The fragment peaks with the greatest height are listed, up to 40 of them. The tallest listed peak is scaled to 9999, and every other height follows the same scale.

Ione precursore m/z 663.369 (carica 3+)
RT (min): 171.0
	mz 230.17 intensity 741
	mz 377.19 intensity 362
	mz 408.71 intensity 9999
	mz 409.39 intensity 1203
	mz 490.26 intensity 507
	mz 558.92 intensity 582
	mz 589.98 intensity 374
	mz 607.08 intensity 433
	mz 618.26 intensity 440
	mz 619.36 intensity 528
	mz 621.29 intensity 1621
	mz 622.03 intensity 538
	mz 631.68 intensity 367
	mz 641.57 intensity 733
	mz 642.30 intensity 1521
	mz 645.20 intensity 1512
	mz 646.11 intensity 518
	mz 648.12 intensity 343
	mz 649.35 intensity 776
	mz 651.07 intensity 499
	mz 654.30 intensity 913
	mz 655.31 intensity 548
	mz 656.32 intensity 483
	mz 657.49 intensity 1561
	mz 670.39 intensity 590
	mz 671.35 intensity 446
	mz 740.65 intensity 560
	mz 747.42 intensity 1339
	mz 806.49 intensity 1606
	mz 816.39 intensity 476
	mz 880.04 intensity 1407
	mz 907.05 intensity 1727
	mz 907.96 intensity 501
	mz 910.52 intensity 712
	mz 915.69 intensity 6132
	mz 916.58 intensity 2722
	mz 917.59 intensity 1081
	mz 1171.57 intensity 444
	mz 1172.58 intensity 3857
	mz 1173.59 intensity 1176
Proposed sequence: (tmt)-FLQEYFDGNLK(tmt)R
Confidence: 0.99
PTMs: a TMT 6/10/11-plex tag on the N-terminus and a TMT 6/10/11-plex tag on K11
Matched intensity: 50%
Bonds covered: 7 of 11
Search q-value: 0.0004
Species: Rattus norvegicus
Neutral mass: 1987.085 Da
Interpreted peaks:
* 377.19 = b1
* 408.71 = y5^2 or y8-H2O^3
* 490.26 = b2
* 618.26 = b3
* 621.29 = y8^2
* 645.20 = y3
* 646.11 = y3 iso1
* 657.49 = precursor-H2O^3
* 747.42 = b4
* 806.49 = y11^2
* 816.39 = y5
* 910.52 = b5
* 1172.58 = b7
* 1173.59 = b7 iso1

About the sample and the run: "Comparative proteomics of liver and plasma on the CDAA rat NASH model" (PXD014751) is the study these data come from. Sample: Rattus norvegicus. Sample conditions: strain: Han Wistar (RjHan:WI); time: 12 weeks on diet; diet: CDAA and CSAA animals mixed in one TMT plex. Digestion: trypsin. For these measurements the instrument was Orbitrap Fusion Lumos and fragmentation was done by CID. Fragments were measured at unit resolution, so match them within 0.5 m/z.